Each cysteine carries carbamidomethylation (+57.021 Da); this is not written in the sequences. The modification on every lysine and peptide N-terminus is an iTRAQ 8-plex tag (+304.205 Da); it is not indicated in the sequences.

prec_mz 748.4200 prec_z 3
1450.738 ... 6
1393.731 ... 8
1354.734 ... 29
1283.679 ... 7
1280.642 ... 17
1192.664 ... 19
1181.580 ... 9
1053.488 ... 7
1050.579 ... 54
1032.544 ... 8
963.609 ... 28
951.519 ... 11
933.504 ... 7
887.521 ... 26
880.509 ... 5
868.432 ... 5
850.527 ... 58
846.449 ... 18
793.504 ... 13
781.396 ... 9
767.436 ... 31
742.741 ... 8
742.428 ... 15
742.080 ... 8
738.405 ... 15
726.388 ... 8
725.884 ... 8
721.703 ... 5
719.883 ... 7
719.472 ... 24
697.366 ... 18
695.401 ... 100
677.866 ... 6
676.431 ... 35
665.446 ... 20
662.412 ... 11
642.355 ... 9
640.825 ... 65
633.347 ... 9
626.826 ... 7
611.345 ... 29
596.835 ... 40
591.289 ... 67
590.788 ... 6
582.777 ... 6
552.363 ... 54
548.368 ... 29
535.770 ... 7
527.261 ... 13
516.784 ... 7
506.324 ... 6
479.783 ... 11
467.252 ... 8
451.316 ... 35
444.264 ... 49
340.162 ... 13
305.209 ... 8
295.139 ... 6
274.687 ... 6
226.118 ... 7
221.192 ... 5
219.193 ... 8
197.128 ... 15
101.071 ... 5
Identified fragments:
y5	850.527
y2	552.363
y1	451.316
y6	963.609
y3	665.446
b9	1280.642
y4	793.504
b8	1181.580
b4	781.396
precursor-NH3^3	742.741
tag ion	305.209
b10	1393.731
b11	1450.738
immonium Q	101.071
b5	868.432
Match: M(+15.99)VETSGQQVLGQITK [0.99]
PTMs: oxidation on M1; Formula: C82[13C]14H167N25[15N]2O31S; Precursor error: -3.1 ppm; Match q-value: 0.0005; Order not shown by the fragments: M1-T4, G6-Q8

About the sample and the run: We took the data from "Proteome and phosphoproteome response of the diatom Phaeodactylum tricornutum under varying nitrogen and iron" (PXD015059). Sample source (organism): Phaeodactylum tricornutum. The proteins had been digested by trypsin. The measurements were made on LTQ Orbitrap Velos.